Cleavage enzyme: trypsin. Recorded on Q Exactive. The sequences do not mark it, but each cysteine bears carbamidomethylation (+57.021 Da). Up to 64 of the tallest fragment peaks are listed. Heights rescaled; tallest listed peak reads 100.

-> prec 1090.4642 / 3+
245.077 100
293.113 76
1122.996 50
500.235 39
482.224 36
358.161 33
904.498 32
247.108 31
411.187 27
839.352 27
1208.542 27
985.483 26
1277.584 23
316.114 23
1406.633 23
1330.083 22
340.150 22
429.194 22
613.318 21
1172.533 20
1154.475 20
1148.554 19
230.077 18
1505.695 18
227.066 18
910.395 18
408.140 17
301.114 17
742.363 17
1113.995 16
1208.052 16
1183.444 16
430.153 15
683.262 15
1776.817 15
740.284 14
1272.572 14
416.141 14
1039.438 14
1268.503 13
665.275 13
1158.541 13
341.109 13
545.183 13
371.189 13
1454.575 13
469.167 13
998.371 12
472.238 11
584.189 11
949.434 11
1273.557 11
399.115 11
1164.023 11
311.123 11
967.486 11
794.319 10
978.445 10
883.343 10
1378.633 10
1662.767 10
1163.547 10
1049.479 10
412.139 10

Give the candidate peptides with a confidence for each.
EDLAALEKDYEEVGVDTHDDVAEDNADEY 0.99

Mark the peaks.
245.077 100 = b2
293.113 76 = y2-H2O
1122.996 50 = b20(2+)
500.235 39 = b5
482.224 36 = b5-H2O
358.161 33 = b3
904.498 32 = ?
247.108 31 = ?
411.187 27 = b4-H2O
839.352 27 = ?
1208.542 27 = ?
985.483 26 = b9
1277.584 23 = b11
316.114 23 = internal AED
1406.633 23 = b12
1330.083 22 = b24(2+)
340.150 22 = b3-H2O
429.194 22 = b4
613.318 21 = b6
1172.533 20 = b21(2+)
1154.475 20 = ?
1148.554 19 = b10
230.077 18 = internal DN
1505.695 18 = b13
227.066 18 = b2-H2O
910.395 18 = ?
408.140 17 = y3-H2O
301.114 17 = internal DNA
742.363 17 = b7
1113.995 16 = b20-H2O(2+)
1208.052 16 = b22(2+)
1183.444 16 = ?
430.153 15 = internal AEDN
683.262 15 = ?
1776.817 15 = b16
740.284 14 = ?
1272.572 14 = b23(2+)
416.141 14 = internal DNAD
1039.438 14 = ?
1268.503 13 = ?
665.275 13 = ?
1158.541 13 = ?
341.109 13 = ?
545.183 13 = ?
371.189 13 = internal DLAA
1454.575 13 = ?
469.167 13 = internal DTHD
998.371 12 = ?
472.238 11 = a5
584.189 11 = ?
949.434 11 = ?
1273.557 11 = ?
399.115 11 = ?
1164.023 11 = b21-NH3(2+)
311.123 11 = y2
967.486 11 = b9-H2O
794.319 10 = ?
978.445 10 = ?
883.343 10 = ?
1378.633 10 = a12
1662.767 10 = ?
1163.547 10 = ?
1049.479 10 = ?
412.139 10 = ?

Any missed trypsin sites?
Number missed: 1, directly after K8.